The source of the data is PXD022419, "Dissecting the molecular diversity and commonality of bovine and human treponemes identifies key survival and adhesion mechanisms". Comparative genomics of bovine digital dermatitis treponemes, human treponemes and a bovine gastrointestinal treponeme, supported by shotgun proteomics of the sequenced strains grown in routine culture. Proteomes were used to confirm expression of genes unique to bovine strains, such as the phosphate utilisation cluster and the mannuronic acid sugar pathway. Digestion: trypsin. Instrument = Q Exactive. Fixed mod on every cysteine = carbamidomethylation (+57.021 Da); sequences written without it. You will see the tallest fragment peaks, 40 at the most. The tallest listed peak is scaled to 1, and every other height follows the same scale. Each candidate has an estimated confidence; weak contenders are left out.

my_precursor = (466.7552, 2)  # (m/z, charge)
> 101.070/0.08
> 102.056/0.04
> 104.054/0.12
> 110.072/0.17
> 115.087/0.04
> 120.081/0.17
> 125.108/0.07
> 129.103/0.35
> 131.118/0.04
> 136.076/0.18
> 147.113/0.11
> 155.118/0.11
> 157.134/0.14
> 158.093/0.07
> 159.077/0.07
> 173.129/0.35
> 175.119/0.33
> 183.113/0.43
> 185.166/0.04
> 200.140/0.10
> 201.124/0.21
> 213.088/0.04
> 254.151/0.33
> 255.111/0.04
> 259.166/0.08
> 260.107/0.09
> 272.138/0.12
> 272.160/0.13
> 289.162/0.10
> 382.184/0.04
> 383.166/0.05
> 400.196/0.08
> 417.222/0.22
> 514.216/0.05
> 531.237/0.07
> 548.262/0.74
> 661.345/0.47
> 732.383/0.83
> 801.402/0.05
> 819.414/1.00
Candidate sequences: {"LSALMQNR": 0.99}
Modifications: none; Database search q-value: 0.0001; Protein: CobW/P47K family protein (FUT82_05620, A0A0B7GWV0); Order not fixed by the main ion series: none
Peak identities: 175.119 y1, 289.162 y2, 417.222 y3, 548.262 y4, 661.345 y5, 732.383 y6, 819.414 y7, 201.124 b2, 272.160 b3, 158.093 y1-NH3, 272.138 y2-NH3, 400.196 y3-NH3, 531.237 y4-NH3, 801.402 y7-H2O, 183.113 b2-H2O, 254.151 b3-H2O, 173.129 a2, 159.077 internal SA, 260.107 internal MQ, 101.070 immonium Q, 104.054 immonium M